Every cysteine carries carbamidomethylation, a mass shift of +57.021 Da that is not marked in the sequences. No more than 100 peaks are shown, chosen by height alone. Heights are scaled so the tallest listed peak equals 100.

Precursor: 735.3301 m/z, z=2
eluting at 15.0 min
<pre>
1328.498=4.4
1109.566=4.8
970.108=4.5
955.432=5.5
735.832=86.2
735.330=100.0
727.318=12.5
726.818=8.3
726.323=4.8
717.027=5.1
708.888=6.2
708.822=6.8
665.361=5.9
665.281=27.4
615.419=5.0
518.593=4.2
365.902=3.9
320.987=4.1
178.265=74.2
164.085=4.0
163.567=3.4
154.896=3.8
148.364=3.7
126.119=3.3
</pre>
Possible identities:
1. NRDEQESAMHPR | 60%
2. another sequence or form | 40%
Measured neutral mass: 1468.646 Da
Peak annotations: 726.323 = precursor-H2O++ | 726.818 = precursor-NH3++ | 727.318 = precursor-NH3++ isotope | 735.330 = precursor++ | 735.832 = precursor++ isotope | 955.432 = y8

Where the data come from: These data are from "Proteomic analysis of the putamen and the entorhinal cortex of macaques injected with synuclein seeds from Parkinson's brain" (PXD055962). Conditions of this sample: organism: Papio (baboon). The proteins underwent trypsin digestion. Instrument: Orbitrap Fusion Lumos, HCD.